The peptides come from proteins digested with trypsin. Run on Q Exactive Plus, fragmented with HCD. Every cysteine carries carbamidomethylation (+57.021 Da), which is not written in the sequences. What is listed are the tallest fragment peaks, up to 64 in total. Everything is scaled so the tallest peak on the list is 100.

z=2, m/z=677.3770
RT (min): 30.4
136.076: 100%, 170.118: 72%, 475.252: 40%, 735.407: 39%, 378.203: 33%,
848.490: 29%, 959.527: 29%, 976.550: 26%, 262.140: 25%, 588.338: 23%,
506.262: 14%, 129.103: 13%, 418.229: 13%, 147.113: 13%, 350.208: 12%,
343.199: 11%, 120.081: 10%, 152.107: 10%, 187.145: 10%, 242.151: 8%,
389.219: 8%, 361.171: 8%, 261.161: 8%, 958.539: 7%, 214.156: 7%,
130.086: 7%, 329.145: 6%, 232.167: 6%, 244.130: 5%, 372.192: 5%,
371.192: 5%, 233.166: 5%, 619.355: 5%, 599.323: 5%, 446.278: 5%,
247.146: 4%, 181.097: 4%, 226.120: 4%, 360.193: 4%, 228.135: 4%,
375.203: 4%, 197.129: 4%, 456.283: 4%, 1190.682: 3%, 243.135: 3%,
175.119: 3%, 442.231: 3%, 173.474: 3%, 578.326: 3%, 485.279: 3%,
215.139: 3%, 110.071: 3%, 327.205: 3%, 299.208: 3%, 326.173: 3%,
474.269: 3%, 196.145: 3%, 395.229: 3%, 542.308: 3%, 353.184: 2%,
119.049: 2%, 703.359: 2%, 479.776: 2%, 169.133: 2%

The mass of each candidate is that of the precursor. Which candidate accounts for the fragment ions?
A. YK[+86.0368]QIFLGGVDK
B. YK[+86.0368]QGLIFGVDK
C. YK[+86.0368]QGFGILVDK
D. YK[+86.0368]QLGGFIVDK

A, peptide YK[+86.0368]QIFLGGVDK.

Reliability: fairly confident, 90%
Assignments:
* 120.081 = imm. F
* 129.103 = y1-H2O
* 130.086 = y1-NH3
* 136.076 = imm. Y
* 147.113 = y1
* 214.156 = QI-CO internal
* 228.135 = LGG internal
* 233.166 = IF-CO internal
* 242.151 = QI internal
* 244.130 = y2-H2O
* 261.161 = IF internal
* 262.140 = y2
* 327.205 = LGGV internal
* 329.145 = GGVD internal
* 343.199 = y3-H2O
* 350.208 = a2
* 360.193 = b2-H2O
* 375.203 = FLGG internal
* 378.203 = b2
* 389.219 = QIF internal
* 418.229 = y4
* 456.283 = K[+86.0368]QI internal
* 475.252 = y5
* 479.776 = y9-H2O^2
* 506.262 = b3
* 588.338 = y6
* 735.407 = y7
* 848.490 = y8
* 958.539 = y9-H2O
* 959.527 = y9-NH3
* 976.550 = y9
* 1190.682 = y10